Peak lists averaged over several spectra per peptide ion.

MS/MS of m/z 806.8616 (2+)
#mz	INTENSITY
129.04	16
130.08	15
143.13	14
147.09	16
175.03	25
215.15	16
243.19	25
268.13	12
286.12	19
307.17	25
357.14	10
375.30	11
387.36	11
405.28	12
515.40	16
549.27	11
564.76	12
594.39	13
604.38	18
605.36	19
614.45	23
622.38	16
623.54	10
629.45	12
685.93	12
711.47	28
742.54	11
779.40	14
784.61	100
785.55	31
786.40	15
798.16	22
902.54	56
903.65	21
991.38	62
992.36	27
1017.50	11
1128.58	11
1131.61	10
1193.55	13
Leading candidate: ELLEHPDDDELC(cam)K
Estimated confidence: very high
Modified residues: carbamidomethylation on C12 | Calculated mass: 1611.7087 Da | Bonds covered: 10 of 12 | Order taken from the database: P6-D7
Fragment assignments:
147.09,y1
215.15,a2
243.19,b2
307.17,y2
549.27,y4
564.76,y9²⁺
594.39,a5
604.38,b5-H2O
605.36,b5-NH3
622.38,b5
629.45,y10²⁺
685.93,y11²⁺
742.54,y12²⁺
779.40,y6
798.16,parent-H2O²⁺
991.38,y8
992.36,y8 13C
1128.58,y9
1193.55,b10

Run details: The sample derives from Zea mays. Precursor fragmentation: HCD. MS2 resolution: low (0.5 m/z tolerance).